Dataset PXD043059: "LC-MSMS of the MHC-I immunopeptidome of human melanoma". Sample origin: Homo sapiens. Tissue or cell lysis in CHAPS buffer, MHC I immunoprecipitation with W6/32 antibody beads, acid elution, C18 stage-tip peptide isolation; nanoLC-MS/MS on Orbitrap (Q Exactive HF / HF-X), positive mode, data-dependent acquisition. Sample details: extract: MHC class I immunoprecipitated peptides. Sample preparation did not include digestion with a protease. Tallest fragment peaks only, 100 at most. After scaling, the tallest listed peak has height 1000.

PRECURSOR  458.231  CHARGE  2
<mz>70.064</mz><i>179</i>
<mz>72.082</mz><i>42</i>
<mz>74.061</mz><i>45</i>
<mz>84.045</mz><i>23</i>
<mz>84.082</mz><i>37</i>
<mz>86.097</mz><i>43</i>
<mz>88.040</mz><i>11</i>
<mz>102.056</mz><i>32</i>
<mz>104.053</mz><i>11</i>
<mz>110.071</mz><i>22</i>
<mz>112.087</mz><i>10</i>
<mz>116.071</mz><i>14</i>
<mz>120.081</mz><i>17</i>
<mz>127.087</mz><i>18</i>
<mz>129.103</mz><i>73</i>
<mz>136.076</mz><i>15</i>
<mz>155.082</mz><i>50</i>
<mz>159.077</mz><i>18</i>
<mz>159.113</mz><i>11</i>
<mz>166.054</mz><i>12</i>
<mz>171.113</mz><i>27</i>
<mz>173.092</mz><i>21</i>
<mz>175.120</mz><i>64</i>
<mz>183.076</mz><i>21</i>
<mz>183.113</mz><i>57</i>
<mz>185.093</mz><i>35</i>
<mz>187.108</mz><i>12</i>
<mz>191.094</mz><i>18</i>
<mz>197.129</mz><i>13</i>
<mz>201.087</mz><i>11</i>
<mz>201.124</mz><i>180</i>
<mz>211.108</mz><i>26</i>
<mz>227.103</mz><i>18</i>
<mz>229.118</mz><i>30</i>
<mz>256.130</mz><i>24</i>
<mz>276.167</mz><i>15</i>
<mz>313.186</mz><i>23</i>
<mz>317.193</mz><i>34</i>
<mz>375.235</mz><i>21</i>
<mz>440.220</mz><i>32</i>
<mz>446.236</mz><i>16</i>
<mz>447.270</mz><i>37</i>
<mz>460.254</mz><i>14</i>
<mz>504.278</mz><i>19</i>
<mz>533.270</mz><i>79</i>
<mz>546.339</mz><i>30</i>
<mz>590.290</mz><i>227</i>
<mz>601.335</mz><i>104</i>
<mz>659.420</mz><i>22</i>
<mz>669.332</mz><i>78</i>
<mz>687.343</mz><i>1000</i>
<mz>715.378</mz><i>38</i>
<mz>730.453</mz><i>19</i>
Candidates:
#1 EVPGSEAAR (confident, 99%)
Molecular formula: C37H62N12O15 | Calculated monoisotopic mass: 914.4458 Da | Intensity explained: 71% | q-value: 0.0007 | Protein: Trafficking protein particle complex subunit 12 (TRAPPC12, Q8WVT3) | Protein positions: 138-146 | Residues the ladder does not order: E1-V2
Fragment assignments: {"y1": 175.120, "y3": 317.193, "y4": 446.236, "y5": 533.270, "y6": 590.290, "y7": 687.343, "b2": 229.118, "y7-H2O": 669.332, "b2-H2O": 211.108, "a1": 102.056, "a2": 201.124, "int. PG-CO": 127.087, "int. PG": 155.082, "int. EA-CO": 173.092, "int. EA-H2O": 183.076, "int. VP": 197.129, "int. EA": 201.087, "immonium P": 70.064, "immonium V": 72.082, "immonium E-H2O": 84.045, "immonium R-NH3": 112.087}